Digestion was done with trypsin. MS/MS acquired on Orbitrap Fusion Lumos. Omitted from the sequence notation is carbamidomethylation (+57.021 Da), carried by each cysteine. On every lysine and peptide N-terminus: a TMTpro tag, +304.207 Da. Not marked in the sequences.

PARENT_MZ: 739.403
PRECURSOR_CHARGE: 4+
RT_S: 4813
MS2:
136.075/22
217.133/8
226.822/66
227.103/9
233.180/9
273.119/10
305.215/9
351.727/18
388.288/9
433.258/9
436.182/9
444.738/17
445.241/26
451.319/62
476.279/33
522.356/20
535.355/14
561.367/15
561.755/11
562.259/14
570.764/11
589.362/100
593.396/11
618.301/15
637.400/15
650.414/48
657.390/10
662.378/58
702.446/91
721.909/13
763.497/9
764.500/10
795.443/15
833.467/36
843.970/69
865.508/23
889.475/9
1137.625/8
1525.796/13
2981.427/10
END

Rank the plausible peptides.
GNIIYSGQMPFEEDKWK
Match probability: 99%

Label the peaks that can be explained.
y1+ +K (451.319) | y2+ +W (637.400) | y3++ +K (535.355) | y5++ +ED (657.390) | y6++ +E (721.909) | y7++ +F (795.443) | y8++ +P (843.970) | b2+ +GN (476.279) | b3+ +I (589.362) | b4+ +I (702.446) | b5+ +Y (865.508) | b8+ +SGQ (1137.625) | a3+ (561.367) | int. SGQ (273.119) | int. YSGQ (436.182) | imm(Y) (136.075) | cleaved tag (305.215)

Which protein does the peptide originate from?
MOSC domain-containing protein (Bd2347, Q6MKP1), residues 145 to 161.

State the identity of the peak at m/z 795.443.
m/z 795.443 represents y7++, namely the last 7 residues (FEEDKWK), charge 2+.